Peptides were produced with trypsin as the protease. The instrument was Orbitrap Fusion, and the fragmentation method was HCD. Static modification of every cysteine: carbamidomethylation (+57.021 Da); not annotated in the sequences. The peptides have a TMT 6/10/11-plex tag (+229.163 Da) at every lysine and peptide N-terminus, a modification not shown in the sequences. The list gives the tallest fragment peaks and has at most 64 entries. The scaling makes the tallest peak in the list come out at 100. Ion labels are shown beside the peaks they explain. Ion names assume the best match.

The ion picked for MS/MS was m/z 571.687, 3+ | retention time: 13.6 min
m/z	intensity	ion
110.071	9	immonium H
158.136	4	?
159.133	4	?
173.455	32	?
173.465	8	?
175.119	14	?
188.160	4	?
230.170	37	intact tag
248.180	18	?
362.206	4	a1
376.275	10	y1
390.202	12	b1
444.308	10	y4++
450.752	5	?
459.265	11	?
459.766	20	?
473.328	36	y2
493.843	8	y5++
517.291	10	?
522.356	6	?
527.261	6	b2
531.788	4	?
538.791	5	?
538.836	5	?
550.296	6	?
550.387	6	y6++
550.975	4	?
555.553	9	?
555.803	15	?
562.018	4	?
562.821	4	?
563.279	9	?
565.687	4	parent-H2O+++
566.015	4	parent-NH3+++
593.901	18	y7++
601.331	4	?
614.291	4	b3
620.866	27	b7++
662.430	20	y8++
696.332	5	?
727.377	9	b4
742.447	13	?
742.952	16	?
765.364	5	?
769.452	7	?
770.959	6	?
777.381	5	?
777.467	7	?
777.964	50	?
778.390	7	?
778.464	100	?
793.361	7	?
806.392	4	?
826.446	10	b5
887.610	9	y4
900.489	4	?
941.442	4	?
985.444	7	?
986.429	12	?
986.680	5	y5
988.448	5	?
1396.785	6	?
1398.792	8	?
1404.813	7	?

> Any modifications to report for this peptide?
No modification to report.

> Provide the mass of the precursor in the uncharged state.
Using (m/z − 1.00728) × 3, the mass is 1712.039 Da.

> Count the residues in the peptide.
A total of 9 residues.

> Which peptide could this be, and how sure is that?
- CHSLVGKPK, confident, 99%